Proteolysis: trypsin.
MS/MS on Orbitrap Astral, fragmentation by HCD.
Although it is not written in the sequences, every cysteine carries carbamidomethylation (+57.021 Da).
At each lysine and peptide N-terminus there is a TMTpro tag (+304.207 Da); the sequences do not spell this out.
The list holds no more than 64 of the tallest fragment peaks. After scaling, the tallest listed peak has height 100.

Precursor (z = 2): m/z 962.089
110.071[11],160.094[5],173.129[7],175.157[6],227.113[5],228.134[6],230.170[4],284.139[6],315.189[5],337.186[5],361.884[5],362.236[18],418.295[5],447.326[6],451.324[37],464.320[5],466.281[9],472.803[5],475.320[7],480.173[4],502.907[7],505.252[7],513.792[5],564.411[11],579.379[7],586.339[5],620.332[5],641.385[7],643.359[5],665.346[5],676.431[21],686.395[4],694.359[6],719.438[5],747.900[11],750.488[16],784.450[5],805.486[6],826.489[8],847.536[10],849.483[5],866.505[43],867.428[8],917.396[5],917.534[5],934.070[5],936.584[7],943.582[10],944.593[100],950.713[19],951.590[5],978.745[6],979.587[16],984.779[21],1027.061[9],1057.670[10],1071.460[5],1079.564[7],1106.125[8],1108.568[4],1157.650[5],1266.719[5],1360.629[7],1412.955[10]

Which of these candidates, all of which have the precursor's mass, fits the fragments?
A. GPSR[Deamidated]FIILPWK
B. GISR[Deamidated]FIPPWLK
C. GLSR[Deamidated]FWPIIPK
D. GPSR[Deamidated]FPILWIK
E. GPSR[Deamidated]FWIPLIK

B

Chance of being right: 90%
Peaks accounted for:
ion	m/z
y1	451.324
y2	564.411
y3	750.488
y4	847.536
y5	944.593
y5 2+	472.803
y6	1057.670
b1	362.236
b2	475.320
b4	719.438
b5	866.505
b6	979.587
b5-NH3	849.483
a2	447.326
a6	951.590
internal-PW	284.139